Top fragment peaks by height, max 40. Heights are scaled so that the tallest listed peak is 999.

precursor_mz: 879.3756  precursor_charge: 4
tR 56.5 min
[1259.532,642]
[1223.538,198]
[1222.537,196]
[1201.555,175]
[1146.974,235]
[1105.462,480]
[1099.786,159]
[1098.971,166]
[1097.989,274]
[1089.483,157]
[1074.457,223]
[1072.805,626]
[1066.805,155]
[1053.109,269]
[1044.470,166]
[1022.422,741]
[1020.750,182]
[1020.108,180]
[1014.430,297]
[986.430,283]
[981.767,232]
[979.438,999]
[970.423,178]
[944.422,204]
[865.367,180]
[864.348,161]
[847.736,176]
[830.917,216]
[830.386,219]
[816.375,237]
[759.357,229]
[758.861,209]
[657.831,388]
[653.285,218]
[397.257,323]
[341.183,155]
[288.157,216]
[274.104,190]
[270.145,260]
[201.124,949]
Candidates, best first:
#1 SISADSFDQRDPGT[+79.9663]PNDDSDIKEC[+57.0215]NSADHIK, 85%
Chemical formula: C139H217N42O61PS
Monoisotopic mass: 3513.4628 Da
Backbone bonds with an ion: 11 of 30
From protein: B-cell CLL/lymphoma 9 protein (BCL9, O00512)
Organism: Homo sapiens
Measured neutral mass: 3513.473 Da
Stretches of unproven order: S1-I2, A4-D5, S6-D11, P12-T14, P15-D17, S19-D20, K22-E23, C24-D28, H29-K31
Peak assignments: 201.124 [b2] | 270.145 [b3-H2O] | 274.104 [internal SAD] | 288.157 [b3] | 341.183 [b4-H2O] | 397.257 [y3] | 653.285 [y17+++] | 657.831 [y11++] | 758.861 [y13++] | 759.357 [y13++ 13C] | 816.375 [y14++] | 865.367 [y15-NH3++] | 944.422 [y8] | 970.423 [y17-H2O++] | 979.438 [y17++] | 1014.430 [y26+++] | 1097.989 [y20-H3PO4++] | 1105.462 [y29+++] | 1146.974 [y20++] | 1201.555 [y10] | 1222.537 [b11] | 1223.538 [b11 13C]

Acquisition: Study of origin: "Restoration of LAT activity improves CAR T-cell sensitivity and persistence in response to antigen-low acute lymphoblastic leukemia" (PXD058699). Source species: Homo sapiens. Recorded for this sample: strain: Jurkat (CD22BBz CAR clone) co-incubated with NALM6; material: cells; time: 15 min co-incubation; extract: phosphopeptides (TiO2 and Fe-NTA enrichment); fraction: high pH fraction 11. Protease for the digest: trypsin. Fragment spectra were generated by HCD and measured on Q Exactive HF-X.